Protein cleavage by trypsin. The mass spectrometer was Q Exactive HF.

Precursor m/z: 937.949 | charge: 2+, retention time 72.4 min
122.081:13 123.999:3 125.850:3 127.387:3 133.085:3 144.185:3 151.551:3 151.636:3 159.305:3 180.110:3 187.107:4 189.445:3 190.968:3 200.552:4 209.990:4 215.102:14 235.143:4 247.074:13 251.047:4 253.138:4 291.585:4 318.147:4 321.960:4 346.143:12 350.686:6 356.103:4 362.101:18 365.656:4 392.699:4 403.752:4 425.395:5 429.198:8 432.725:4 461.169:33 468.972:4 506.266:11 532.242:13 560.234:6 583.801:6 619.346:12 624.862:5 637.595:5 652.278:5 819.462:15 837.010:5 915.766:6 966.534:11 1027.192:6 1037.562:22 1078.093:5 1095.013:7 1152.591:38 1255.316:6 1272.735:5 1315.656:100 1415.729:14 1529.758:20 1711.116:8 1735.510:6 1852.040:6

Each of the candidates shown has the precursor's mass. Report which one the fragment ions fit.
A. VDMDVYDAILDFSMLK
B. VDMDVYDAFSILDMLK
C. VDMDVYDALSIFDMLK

Answer: B
How many b and y ions does each candidate match? 9 for A, 12 for B and 10 for C.

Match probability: 99%
Interpreted peaks: a2 (187.107), b2 (215.102), int(DM) (247.074), a3 (318.147), b3 (346.143), int(DMD) (362.101), b4 (461.169), y4 (506.266), a5 (532.242), b5 (560.234), y5 (619.346), y7 (819.462), y8 (966.534), y9 (1037.562), y10 (1152.591), y11 (1315.656), y13 (1529.758)